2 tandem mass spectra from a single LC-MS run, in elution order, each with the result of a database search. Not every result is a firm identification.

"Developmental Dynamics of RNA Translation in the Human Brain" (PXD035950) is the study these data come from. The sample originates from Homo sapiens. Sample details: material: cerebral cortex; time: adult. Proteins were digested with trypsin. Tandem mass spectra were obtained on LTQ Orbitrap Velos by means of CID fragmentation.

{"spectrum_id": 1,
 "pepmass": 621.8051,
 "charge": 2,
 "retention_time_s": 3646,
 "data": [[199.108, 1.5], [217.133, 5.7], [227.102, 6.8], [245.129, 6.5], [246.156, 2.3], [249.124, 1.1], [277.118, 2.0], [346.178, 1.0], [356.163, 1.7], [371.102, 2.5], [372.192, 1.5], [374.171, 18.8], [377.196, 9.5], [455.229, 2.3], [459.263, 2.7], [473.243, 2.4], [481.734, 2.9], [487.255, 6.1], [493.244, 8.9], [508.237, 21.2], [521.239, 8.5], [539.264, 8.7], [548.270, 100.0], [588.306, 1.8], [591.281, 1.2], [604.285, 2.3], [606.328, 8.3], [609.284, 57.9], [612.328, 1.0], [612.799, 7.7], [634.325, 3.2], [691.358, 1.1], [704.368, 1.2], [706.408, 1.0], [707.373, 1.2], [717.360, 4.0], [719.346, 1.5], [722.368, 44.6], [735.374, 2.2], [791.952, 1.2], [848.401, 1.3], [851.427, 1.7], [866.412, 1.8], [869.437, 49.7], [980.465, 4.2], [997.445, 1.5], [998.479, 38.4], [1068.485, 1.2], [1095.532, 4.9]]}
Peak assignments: 246.156: y2, 377.196: y3, 508.237: y4, 609.284: y5, 722.368: y6, 869.437: y7, 998.479: y8, 1095.532: y9, 548.270: y9 2+, 245.129: b2, 374.171: b3, 521.239: b4, 634.325: b5, 735.374: b6, 866.412: b7, 997.445: b8, 1068.485: b9, 851.427: y7-H2O, 980.465: y8-H2O, 539.264: y9-H2O 2+, 356.163: b3-H2O, 717.360: b6-H2O, 848.401: b7-H2O, 217.133: a2, 346.178: a3, 493.244: a4, 606.328: a5, 707.373: a6, 612.799: precursor-H2O 2+, 199.108: internal PE-CO, 227.102: internal PE, 249.124: internal EF-CO, 277.118: internal EF, 487.255: internal PEFL, 588.306: internal PEFLT, 719.346: internal PEFLTM
Candidate: FPEFLTMMAR (99%)
Mods: none | Theoretical neutral mass: 1241.5937 Da | Mass error: +1.6 ppm | Stretches of unproven order: none

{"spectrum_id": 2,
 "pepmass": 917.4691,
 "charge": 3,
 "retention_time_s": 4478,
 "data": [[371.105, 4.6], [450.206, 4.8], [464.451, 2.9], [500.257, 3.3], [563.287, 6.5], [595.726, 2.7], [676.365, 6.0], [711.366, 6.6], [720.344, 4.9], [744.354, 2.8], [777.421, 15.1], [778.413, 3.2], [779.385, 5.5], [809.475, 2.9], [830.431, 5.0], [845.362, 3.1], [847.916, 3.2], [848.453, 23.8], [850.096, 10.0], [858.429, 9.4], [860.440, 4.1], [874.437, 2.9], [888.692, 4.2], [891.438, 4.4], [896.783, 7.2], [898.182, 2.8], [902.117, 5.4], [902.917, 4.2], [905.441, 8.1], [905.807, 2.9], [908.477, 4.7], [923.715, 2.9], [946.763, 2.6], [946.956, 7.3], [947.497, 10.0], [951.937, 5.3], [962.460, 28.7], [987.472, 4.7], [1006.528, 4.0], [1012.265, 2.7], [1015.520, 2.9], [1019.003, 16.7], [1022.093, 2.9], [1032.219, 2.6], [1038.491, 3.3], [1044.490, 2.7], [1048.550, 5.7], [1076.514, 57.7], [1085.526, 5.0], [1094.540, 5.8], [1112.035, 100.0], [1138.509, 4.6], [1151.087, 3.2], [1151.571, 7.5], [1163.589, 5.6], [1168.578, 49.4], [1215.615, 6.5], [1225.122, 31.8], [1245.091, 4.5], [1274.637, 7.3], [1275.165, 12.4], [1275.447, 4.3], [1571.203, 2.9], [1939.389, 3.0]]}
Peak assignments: 847.916: y13 2+, 905.441: y14 2+, 962.460: y15 2+, 1019.003: y16 2+, 1076.514: y17 2+, 1112.035: y18 2+, 1168.578: y19 2+, 1225.122: y20 2+, 1274.637: y21 2+, 1215.615: y9-NH3, 809.475: b8-H2O
Candidate: TTVLLADINDFN(+0.98)TVNEIYKQYFK (45%); else TTVLLADINDFNTVN(+0.98)EIYKQYFK (20%); else TTVLLADINDFNTVNEIYKQ(+0.98)YFK (15%)